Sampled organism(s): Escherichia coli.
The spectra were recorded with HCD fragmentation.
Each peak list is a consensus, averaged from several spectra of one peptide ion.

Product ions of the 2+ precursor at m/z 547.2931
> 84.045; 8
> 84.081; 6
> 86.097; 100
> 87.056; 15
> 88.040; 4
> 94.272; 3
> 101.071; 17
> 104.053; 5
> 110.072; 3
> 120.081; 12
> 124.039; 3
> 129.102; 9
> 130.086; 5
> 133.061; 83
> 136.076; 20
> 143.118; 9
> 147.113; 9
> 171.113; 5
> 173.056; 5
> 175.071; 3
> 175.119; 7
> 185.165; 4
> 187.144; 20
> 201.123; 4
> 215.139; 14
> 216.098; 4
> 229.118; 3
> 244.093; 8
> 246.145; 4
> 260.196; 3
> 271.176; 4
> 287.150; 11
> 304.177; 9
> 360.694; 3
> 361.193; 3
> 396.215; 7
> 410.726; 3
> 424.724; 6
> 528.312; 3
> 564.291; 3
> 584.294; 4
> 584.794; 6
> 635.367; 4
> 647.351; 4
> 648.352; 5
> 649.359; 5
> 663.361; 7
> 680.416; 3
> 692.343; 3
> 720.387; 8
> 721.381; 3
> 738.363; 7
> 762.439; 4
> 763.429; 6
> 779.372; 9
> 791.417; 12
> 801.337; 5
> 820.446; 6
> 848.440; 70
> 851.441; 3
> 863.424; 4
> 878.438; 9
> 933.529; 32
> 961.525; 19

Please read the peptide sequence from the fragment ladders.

Given a precursor m/z of 547.2931 and a charge of 2+, the neutral mass equals 1092.572 Da.

b ions: N-terminus first, starting mass one proton (1.007):
b2 304.177: +303.170 = a gap that may be F + R (this step gives no order)
b4 564.291: +260.114 = a gap that may be L/I + M(+15.99), or P + Y (this step gives no order)
b5 663.361: +99.070 = V
b6 720.387: +57.026 = G
b7 791.417: +71.030 = A
b8 848.440: +57.023 = G
b9 961.525: +113.085 = L/I
From the end of the b ladder to the whole peptide (MH+, less water): 114.04 = N

These singly charged ions give only part of the sequence: [303.170][260.114]VGAGLN. Any L could be I.

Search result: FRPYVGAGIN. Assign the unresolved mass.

303.170: FR, 303.170 by calculation
260.114: PY, 260.116 by calculation
The whole peptide comes to 1092.572 Da, against 1092.572 measured.

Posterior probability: 99%
Interpreted peaks:
| m/z | ion |
|---|---|
| 86.097 | immonium L/I |
| 133.061 | y1 |
| 848.440 | b8 |
| 933.529 | a9 |
| 136.076 | immonium Y |
| 961.525 | b9 |
| 87.056 | immonium N |
| 120.081 | immonium F |
| 791.417 | b7 |
| 287.150 | b2-NH3 |
| 143.118 | internal GI-CO |
| 304.177 | b2 |
| 720.387 | b6 |
| 663.361 | b5 |
| 396.215 | b7^2+ |
| 820.446 | a8 |
| 763.429 | a7 |
| 424.724 | b8^2+ |
| 171.113 | internal GI |
| 635.367 | a5 |
| 246.145 | y2 |
| 564.291 | b4 |
| 360.694 | b6^2+ |
| 721.381 | b6 iso1 |
| 229.118 | y2-NH3 |